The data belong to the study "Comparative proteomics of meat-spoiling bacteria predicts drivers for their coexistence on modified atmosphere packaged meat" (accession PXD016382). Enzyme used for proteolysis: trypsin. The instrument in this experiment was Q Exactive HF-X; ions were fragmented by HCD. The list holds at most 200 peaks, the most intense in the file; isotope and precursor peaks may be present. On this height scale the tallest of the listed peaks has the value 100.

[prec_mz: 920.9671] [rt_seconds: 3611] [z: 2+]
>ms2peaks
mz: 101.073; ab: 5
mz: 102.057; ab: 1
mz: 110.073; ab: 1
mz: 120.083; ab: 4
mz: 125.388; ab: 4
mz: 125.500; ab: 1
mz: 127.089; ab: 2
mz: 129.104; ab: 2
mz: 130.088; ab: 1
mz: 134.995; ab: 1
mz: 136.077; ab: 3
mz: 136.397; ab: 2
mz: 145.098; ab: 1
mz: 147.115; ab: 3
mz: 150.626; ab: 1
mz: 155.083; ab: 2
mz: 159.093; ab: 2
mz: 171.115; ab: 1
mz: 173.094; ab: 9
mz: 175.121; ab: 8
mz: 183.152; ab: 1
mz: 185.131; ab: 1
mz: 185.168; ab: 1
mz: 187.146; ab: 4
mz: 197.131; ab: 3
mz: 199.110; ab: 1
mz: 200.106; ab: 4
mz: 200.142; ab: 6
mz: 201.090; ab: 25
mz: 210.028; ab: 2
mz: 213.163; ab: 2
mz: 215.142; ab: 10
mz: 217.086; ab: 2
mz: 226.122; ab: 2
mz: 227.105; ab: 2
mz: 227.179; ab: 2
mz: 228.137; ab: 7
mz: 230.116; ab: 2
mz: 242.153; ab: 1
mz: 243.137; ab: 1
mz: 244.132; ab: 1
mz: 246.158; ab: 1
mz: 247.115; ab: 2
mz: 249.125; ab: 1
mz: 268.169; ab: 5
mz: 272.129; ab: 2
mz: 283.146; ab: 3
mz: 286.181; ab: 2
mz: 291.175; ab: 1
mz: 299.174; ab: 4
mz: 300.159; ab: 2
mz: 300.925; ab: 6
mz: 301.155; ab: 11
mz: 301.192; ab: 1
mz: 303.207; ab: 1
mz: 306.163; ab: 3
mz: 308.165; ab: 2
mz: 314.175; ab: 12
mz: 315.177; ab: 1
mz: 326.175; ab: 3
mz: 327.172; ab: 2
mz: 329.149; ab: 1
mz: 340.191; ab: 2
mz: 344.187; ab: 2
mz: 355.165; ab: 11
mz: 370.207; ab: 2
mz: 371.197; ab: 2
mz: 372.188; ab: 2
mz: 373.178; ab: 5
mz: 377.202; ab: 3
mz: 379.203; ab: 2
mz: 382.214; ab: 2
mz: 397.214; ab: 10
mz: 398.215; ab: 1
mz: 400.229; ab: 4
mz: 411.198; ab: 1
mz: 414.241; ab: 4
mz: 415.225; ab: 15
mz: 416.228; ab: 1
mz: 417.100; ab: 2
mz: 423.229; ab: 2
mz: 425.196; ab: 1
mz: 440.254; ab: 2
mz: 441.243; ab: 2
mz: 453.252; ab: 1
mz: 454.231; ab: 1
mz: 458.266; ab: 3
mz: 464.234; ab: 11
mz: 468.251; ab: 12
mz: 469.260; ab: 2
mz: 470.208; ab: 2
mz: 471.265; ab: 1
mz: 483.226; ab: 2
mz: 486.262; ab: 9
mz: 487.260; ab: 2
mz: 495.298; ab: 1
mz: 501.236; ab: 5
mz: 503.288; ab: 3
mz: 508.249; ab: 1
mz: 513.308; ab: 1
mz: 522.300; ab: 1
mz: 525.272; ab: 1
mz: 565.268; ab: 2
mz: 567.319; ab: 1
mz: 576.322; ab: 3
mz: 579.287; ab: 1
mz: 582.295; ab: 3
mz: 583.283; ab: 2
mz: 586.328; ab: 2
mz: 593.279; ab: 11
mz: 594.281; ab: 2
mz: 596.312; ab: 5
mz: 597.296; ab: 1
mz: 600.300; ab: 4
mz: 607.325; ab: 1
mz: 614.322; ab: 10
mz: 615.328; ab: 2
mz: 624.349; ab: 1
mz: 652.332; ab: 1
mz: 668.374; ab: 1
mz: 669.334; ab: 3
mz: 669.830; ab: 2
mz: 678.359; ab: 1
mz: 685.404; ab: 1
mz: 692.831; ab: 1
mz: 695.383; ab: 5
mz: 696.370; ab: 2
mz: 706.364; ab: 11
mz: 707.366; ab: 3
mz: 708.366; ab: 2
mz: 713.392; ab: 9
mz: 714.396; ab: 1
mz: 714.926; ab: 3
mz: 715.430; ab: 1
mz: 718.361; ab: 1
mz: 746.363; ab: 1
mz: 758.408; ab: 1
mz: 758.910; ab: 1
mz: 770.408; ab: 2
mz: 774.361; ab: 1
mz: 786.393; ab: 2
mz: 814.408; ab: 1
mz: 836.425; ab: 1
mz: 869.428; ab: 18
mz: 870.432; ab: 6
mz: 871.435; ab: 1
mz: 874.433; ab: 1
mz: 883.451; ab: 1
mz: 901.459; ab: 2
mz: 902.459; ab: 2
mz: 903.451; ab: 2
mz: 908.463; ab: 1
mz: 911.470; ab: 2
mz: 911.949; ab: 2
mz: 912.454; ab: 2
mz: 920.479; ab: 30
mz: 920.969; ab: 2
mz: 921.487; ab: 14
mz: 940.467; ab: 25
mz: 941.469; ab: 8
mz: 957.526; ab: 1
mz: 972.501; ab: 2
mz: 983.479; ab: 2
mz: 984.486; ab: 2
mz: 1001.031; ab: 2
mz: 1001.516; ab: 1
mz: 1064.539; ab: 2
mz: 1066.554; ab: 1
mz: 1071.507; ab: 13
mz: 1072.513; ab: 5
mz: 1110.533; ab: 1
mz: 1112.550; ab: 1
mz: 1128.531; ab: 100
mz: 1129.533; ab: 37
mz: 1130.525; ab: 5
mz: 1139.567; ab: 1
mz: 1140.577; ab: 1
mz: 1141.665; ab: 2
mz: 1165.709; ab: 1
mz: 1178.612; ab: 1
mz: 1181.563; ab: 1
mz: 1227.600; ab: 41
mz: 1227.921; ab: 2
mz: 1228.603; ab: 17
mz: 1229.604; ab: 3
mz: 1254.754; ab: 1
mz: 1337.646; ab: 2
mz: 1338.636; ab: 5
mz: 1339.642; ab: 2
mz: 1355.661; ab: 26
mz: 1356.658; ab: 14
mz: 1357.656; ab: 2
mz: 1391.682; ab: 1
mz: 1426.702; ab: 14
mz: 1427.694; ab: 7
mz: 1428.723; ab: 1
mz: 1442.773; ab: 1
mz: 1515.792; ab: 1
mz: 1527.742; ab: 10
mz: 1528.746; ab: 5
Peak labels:
ion	m/z
y10	1128.531
y11	1227.600
y10 M+1	1129.533
y12	1355.661
b2	201.090
y8	940.467
y7	869.428
y11 M+1	1228.603
b4	415.225
y13	1426.702
y12 M+1	1356.658
y9	1071.507
b5-H2O	468.251
b3	314.175
y6	706.364
int TAQ	301.155
y4	464.234
y5	593.279
y14	1527.742
b6	614.322
int IT	215.142
b4-H2O	397.214
a2	173.094
b7	713.392
b5	486.262
y1	175.121
y8 M+1	941.469
y13 M+1	1427.694
int QV	228.137
y7 M+1	870.432
int QV-CO	200.142
y12-NH3	1338.636
y9 M+1	1072.513
immonium Q	101.073
b6-H2O	596.312
b7-H2O	695.383
y14 M+1	1528.746
int AQ	200.106
int AQV	299.174
int IT-CO	187.146
int ITAQ	414.241
y6 M+1	707.366
int IT-H2O	197.131
y12-H2O^2	669.334
immonium Y	136.077
int EIT-H2O	326.175
y3	377.202
int TAQ-H2O	283.146
a5	458.266
y11 M+2	1229.604
y2	306.163
a3	286.181
b8	770.408
b9	901.459
b6 M+1	615.328
b7-NH3	696.370
y12-H2O	1337.646
y12-NH3 M+1	1339.642
y5 M+1	594.281
int ES	217.086
y12 M+2	1357.656
int EIT	344.187
a6	586.328
y12-H2O^2 M+1	669.830
y6 M+2	708.366
precursor-H2O^2	911.949
b10	972.501
precursor-H2O^2 M+1	912.454
b9 M+1	902.459
b7 M+1	714.396
b6-NH3	597.296
y7 M+2	871.435
b4 M+1	416.228
immonium E	102.057
int EI	243.137
b4-H2O M+1	398.215
b3 M+1	315.177
b9-H2O	883.451
Match: AEITAQVGMAYIESAMR
Assignment confidence: good
Modifications: none
Theoretical neutral mass: 1839.8859 Da
Mass error: +18.3 ppm
Matched intensity: 70%
Species: Leuconostoc gelidum
Measured neutral mass: 1839.920 Da